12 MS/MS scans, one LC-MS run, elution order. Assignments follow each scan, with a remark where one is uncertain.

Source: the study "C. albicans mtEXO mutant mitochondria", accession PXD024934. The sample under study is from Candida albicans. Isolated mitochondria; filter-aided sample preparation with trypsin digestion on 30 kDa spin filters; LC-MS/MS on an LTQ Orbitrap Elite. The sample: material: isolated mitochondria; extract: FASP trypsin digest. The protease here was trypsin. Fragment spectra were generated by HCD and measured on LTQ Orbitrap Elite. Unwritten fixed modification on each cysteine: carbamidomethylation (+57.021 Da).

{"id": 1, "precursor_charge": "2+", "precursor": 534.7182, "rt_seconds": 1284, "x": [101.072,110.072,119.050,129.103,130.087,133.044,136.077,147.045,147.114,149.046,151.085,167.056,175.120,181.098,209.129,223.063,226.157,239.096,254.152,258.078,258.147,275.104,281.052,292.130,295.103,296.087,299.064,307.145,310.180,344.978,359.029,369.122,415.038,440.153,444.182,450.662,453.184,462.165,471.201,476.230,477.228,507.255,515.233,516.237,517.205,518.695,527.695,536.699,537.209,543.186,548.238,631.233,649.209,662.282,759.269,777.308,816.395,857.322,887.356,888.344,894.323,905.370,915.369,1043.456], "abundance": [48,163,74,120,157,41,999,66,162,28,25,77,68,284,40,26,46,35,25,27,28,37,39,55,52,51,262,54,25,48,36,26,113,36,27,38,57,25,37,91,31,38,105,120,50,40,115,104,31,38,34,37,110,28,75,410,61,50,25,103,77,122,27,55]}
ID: YQGGDESYK, carrying a sodium ion in place of a proton (+21.982 Da) at an undetermined site (good, 90%)
From protein: ATPase expression protein 2, mitochondrial (CAALFM_C306740WA, Q5ADL2)
Peak annotations: 101.07 [Imm-Q] | 129.10 [y1-H2O] | 130.09 [y1-NH3] | 136.08 [Imm-Y] | 147.11 [y1] | 275.10 [b2-NH3] | 292.13 [b2] | 310.18 [y2] | 444.18 [y8-H2O(2+)] | 453.18 [y8(2+)] | 548.24 [y4] | 759.27 [b7] | 777.31 [y7] | 887.36 [y8-H2O] | 888.34 [y8-NH3] | 905.37 [y8]

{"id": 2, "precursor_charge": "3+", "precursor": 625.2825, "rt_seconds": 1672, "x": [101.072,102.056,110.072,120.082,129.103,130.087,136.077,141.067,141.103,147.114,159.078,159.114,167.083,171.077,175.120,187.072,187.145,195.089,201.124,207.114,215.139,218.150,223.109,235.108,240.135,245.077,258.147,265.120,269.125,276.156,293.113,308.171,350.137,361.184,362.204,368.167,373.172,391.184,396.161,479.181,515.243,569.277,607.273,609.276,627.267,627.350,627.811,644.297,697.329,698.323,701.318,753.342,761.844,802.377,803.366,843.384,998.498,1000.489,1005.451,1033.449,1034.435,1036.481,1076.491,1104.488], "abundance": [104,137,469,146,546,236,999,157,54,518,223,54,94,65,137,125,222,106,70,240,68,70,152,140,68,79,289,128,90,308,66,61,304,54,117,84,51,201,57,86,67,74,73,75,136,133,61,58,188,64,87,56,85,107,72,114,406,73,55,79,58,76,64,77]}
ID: GEYESGNHPVTGPGEGER selected as M+2 (firm, 99%)
From protein: Fmp45p (FMP45, A0A1D8PR25)
Peak annotations: 102.06 [Imm-E] | 110.07 [Imm-H] | 136.08 [Imm-Y] | 159.08 [a2] | 175.12 [y1] | 187.07 [b2] | 240.14 [int VTG-H2O] | 258.15 [int VTG] | 265.12 [y5-H2O(2+)] | 350.14 [b3] | 361.18 [y3] | 479.18 [b4] | 644.30 [y6] | 697.33 [y14(2+)] | 701.32 [y7] | 753.34 [y15-NH3(2+)] | 761.84 [y15(2+)] | 802.38 [y8] | 843.38 [y16(2+)] | 998.50 [y10]

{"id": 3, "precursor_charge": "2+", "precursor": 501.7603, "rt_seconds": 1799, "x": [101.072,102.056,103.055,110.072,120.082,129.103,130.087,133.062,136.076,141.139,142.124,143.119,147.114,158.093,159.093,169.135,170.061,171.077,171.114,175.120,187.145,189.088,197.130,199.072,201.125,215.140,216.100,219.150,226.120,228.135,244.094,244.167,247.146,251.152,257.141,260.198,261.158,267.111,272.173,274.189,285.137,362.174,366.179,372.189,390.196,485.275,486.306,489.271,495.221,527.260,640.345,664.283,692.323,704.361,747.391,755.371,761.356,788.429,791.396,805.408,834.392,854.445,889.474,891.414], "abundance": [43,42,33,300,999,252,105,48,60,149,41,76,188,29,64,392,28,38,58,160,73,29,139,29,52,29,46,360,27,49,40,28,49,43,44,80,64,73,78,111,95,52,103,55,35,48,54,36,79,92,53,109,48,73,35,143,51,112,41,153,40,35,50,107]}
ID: FVDLHENK selected as M+1 (firm, 99%)
From protein: Sepiapterin reductase family protein (CAALFM_C104430CA, A0A1D8PDA0)
Peak annotations: 102.06 [Imm-E] | 110.07 [Imm-H] | 120.08 [Imm-F] | 129.10 [y1-H2O] | 130.09 [y1-NH3] | 147.11 [y1] | 216.10 [int EN-CO] | 219.15 [a2] | 244.09 [int EN] | 247.15 [b2] | 251.15 [int LH] | 261.16 [y2] | 267.11 [int HE] | 362.17 [b3] | 366.18 [int DLH] | 372.19 [y3-H2O] | 390.20 [y3] | 495.22 [int DLHE] | 527.26 [y4] | 640.35 [y5] | 755.37 [y6] | 854.45 [y7]

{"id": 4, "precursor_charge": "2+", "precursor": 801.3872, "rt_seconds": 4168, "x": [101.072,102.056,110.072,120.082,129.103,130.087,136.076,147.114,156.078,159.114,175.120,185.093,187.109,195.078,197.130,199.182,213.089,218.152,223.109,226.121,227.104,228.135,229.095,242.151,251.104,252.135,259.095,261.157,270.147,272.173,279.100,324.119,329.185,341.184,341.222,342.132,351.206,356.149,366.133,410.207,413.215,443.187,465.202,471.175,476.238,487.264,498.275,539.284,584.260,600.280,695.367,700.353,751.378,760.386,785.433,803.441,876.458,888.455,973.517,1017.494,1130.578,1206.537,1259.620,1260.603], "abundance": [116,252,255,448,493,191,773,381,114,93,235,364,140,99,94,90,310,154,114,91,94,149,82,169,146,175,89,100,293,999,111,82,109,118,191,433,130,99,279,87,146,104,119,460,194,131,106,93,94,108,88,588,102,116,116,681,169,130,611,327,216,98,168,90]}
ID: VSYDYPPGNYAINK selected as M+1 (fair, 80%)
Peak annotations: 129.10 [y1-H2O] | 130.09 [y1-NH3] | 136.08 [Imm-Y] | 147.11 [y1] | 159.11 [a2] | 187.11 [b2] | 261.16 [y2] | 465.20 [b4] | 487.26 [y9(2+)] | 876.46 [y8] | 973.52 [y9]

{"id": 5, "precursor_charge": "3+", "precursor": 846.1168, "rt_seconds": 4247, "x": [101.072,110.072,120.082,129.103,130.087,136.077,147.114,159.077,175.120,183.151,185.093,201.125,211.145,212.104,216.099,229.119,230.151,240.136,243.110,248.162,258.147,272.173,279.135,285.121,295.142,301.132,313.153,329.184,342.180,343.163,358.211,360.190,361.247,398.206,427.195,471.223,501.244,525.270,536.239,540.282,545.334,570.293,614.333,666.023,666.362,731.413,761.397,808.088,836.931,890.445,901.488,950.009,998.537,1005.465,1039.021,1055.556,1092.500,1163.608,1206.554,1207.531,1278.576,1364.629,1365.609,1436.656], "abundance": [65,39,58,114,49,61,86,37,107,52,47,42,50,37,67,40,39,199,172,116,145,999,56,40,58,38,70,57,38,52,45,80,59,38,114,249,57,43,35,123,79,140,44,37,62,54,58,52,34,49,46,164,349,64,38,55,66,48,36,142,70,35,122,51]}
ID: IPSQNPPPDEIRPSYQAGQVLTK selected as M+1 (good, 90%)
From protein: Chaperone ATPase (HSP104, A0A1D8PTP9)
Peak annotations: 101.07 [Imm-Q] | 129.10 [y1-H2O] | 130.09 [y1-NH3] | 136.08 [Imm-Y] | 147.11 [y1] | 183.15 [a2] | 211.15 [b2] | 230.15 [y2-H2O] | 248.16 [y2] | 295.14 [int PSQ-H2O] | 313.15 [int PSQ] | 361.25 [y3] | 427.20 [int PSQN] | 536.24 [int PPPDE] | 540.28 [b5] | 808.09 [y22(3+)] | 901.49 [y16(2+)] | 950.01 [y17(2+)] | 998.54 [y18(2+)] | 1055.56 [y19(2+)]

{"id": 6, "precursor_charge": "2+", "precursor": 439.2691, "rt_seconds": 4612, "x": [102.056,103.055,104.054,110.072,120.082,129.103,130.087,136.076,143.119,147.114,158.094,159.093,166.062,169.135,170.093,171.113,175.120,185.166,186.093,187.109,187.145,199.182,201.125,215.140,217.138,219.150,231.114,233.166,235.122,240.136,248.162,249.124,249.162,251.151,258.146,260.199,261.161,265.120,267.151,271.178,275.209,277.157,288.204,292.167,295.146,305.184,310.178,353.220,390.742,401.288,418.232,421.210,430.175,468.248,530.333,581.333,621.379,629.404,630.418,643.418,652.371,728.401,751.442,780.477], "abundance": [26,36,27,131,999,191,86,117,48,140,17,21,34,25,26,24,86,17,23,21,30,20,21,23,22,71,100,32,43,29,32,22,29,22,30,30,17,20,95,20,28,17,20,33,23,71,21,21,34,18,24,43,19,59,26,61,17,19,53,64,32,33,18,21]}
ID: PHLEIIR (good, 90%)
From protein: 1-phosphatidylinositol 4-kinase (STT4, A0A1D8PTE0) | Specificity: one end was not made by the enzyme
Peak annotations: 102.06 [Imm-E] | 110.07 [Imm-H] | 158.09 [y1-NH3] | 175.12 [y1] | 235.12 [b2] | 271.18 [y2-NH3] | 288.20 [y2] | 390.74 [y6(2+)] | 401.29 [y3] | 530.33 [y4] | 643.42 [y5] | 780.48 [y6]

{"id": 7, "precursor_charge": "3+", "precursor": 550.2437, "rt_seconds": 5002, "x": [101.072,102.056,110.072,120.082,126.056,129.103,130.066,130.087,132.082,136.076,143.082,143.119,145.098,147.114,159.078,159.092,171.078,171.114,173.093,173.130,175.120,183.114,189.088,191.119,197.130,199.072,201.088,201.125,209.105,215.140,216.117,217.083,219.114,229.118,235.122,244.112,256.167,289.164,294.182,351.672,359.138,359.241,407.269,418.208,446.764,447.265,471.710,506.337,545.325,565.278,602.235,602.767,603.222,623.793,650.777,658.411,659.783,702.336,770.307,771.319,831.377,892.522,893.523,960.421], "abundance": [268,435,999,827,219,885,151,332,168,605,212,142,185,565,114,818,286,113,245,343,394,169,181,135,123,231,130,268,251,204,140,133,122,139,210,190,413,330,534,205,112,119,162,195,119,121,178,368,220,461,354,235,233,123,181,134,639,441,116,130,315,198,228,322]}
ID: ESLDGWEEHFENR selected as M+1 (firm, 99%)
From protein: Dap1p (DAP1, Q5A6R5)
Peak annotations: 102.06 [a1] | 110.07 [Imm-H] | 120.08 [Imm-F] | 159.09 [Imm-W] | 173.13 [int SL-CO] | 175.12 [y1] | 183.11 [int SL-H2O] | 189.09 [a2] | 199.07 [b2-H2O] | 201.13 [int SL] | 216.12 [int GW-CO] | 217.08 [b2] | 229.12 [int LD] | 244.11 [int GW] | 289.16 [y2] | 351.67 [y5(2+)] | 359.14 [int DGW] | 418.21 [y3] | 471.71 [y7-H2O(2+)] | 565.28 [y4] | 650.78 [y10-H2O(2+)] | 659.78 [y10(2+)] | 702.34 [y5] | 831.38 [y6] | 960.42 [y7]

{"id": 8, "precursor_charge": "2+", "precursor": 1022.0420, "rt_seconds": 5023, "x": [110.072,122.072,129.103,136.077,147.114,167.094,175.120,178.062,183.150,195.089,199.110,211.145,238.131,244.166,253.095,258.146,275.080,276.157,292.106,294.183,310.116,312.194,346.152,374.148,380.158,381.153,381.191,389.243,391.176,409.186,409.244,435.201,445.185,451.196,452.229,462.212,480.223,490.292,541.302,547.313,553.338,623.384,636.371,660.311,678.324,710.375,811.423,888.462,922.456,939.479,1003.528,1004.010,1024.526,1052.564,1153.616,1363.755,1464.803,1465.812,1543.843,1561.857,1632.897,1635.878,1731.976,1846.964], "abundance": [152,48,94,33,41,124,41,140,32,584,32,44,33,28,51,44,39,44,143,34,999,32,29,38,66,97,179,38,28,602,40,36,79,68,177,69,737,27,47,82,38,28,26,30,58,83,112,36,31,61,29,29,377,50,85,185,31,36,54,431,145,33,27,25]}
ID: GHDVAPTPITLQTYGTLEK selected as M+2 (firm, 99%)
From protein: Small ribosomal subunit protein uS4m (CAALFM_CR04140WA, Q5A6Q6)
Peak annotations: 110.07 [Imm-H] | 129.10 [y1-H2O] | 136.08 [Imm-Y] | 147.11 [y1] | 167.09 [a2] | 183.15 [int PI-CO] | 195.09 [b2] | 199.11 [int PT] | 211.15 [int PI] | 253.10 [int HD] | 258.15 [y2-H2O] | 276.16 [y2] | 292.11 [b3-H2O] | 294.18 [int TPI-H2O] | 310.12 [b3] | 312.19 [int TPI] | 381.19 [a4] | 389.24 [y3] | 391.18 [b4-H2O] | 409.19 [b4] | 409.24 [int PTPI] | 452.23 [a5] | 462.21 [b5-H2O] | 480.22 [b5] | 490.29 [y4] | 547.31 [y5] | 553.34 [int PITLQ] | 623.38 [int PTPITL] | 660.31 [b7-H2O] | 678.32 [b7] | 710.38 [y6] | 811.42 [y7] | 888.46 [b9] | 922.46 [y8-NH3] | 939.48 [y8] | 1052.56 [y9] | 1153.62 [y10] | 1363.76 [y12] | 1464.80 [y13] | 1465.81 [y13 M+1] | 1543.84 [y14-H2O] | 1561.86 [y14] | 1632.90 [y15] | 1731.98 [y16]

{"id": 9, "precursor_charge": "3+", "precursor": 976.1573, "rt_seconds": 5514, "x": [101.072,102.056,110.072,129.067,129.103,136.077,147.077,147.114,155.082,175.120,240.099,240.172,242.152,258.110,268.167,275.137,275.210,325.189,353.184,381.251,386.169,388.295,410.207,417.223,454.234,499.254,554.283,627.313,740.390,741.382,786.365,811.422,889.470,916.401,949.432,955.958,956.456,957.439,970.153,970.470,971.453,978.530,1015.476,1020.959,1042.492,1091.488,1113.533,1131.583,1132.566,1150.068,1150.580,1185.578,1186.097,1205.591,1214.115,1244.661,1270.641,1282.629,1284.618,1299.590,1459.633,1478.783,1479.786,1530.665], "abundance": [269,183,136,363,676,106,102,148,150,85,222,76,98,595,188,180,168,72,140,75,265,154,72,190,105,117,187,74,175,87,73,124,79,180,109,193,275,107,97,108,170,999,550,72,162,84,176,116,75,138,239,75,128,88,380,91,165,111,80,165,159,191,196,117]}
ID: GAEQLGAGDVEKEYPHLNQWAEDIKK selected as M+1 (firm, 99%)
Peak annotations: 101.07 [a2] | 102.06 [Imm-E] | 110.07 [Imm-H] | 129.07 [b2] | 129.10 [y1-H2O] | 136.08 [Imm-Y] | 147.11 [y1] | 240.10 [b3-H2O] | 242.15 [int LGA] | 258.11 [b3] | 275.21 [y2] | 386.17 [b4] | 388.30 [y3] | 499.25 [b5] | 627.31 [b7] | 970.15 [precursor-NH3(3+)] | 1131.58 [y9] | 1150.07 [y19(2+)] | 1205.59 [y21-NH3(2+)] | 1214.12 [y21(2+)] | 1244.66 [y10] | 1270.64 [y22(2+)] | 1284.62 [b13] | 1478.78 [y12] | 1479.79 [y12 M+1]

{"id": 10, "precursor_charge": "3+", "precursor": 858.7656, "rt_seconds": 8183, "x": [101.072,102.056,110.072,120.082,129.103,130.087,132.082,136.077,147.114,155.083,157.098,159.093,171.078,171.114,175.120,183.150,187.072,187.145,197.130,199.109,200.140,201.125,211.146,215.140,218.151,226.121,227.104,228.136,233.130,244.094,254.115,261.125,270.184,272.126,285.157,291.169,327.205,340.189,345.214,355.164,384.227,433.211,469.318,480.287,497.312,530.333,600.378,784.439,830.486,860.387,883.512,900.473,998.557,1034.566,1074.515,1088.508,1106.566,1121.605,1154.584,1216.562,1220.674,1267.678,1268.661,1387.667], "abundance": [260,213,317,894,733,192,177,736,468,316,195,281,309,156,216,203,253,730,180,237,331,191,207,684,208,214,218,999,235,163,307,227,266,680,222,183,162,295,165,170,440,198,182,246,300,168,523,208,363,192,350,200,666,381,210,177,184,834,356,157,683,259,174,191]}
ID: STTLGEGEPYTAVIYEFDPVKEK selected as M+1 (tentative, 60%)
Peak annotations: 102.06 [Imm-E] | 120.08 [Imm-F] | 129.10 [y1-H2O] | 130.09 [y1-NH3] | 136.08 [Imm-Y] | 147.11 [y1] | 171.08 [b2-H2O] | 244.09 [int GEG] | 272.13 [b3-H2O] | 433.21 [int PYTA] | 600.38 [y5] | 1154.58 [y9] | 1267.68 [y10]

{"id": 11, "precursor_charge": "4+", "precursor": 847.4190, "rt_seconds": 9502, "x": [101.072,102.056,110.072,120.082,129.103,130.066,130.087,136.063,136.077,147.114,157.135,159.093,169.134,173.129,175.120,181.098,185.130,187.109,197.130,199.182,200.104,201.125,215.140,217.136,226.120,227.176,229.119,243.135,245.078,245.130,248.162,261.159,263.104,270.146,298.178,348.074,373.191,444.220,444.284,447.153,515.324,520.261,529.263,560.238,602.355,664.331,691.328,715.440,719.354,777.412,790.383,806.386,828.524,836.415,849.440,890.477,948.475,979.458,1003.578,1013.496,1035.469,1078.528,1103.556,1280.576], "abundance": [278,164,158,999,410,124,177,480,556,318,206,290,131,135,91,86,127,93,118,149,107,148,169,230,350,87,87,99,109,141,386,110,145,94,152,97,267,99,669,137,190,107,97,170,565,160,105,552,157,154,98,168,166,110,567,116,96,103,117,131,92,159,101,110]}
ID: FPQFAQSPTASSIYDKYDVFDEILSAPVTK with a sodium ion in place of a proton (+21.982 Da); the site is not settled (tentative, 40%)
Peak annotations: 101.07 [Imm-Q] | 102.06 [Imm-E] | 120.08 [Imm-F] | 129.10 [y1-H2O] | 130.09 [y1-NH3] | 136.08 [Imm-Y] | 147.11 [y1] | 169.13 [int PV-CO] | 173.13 [int SI-CO] | 197.13 [int PV] | 199.18 [int IL-CO] | 200.10 [int AQ] | 201.13 [int SI] | 215.14 [int EI-CO] | 217.14 [a2] | 226.12 [int PQ] | 227.18 [int IL] | 243.14 [int EI] | 245.08 [int DE] | 245.13 [b2] | 248.16 [y2] | 263.10 [int FD] | 270.15 [int PTA] | 298.18 [int PVT] | 373.19 [b3] | 444.28 [y4] | 515.32 [y5] | 520.26 [b4] | 602.36 [y6] | 715.44 [y7] | 719.35 [b6] | 806.39 [b7] | 828.52 [y8]

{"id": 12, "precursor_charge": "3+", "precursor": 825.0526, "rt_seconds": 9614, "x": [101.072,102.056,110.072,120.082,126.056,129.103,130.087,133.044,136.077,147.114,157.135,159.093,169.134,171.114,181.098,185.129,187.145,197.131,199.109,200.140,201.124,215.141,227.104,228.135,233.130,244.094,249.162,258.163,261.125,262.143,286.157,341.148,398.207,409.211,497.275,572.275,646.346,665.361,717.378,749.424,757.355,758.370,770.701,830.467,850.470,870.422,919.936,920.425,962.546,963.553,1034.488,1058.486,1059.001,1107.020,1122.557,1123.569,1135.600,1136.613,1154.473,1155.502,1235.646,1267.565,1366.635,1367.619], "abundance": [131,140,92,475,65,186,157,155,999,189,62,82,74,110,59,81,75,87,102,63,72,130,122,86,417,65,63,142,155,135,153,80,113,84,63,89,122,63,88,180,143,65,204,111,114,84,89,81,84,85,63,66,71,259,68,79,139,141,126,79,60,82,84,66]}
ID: YPPTAQVAFQEGEYLANYFDK plus a sodium ion in place of a proton (+21.982 Da), site not determined (tentative, 40%)
Peak annotations: 101.07 [Imm-Q] | 102.06 [Imm-E] | 120.08 [Imm-F] | 129.10 [y1-H2O] | 130.09 [y1-NH3] | 136.08 [Imm-Y] | 147.11 [y1] | 233.13 [a2] | 261.13 [b2] | 262.14 [y2] | 398.21 [int PTAQ] | 409.21 [y3] | 497.28 [int PTAQV] | 572.28 [y4] | 757.36 [y6] | 770.70 [y20(3+)] | 1058.49 [y18(2+)] | 1107.02 [y19(2+)]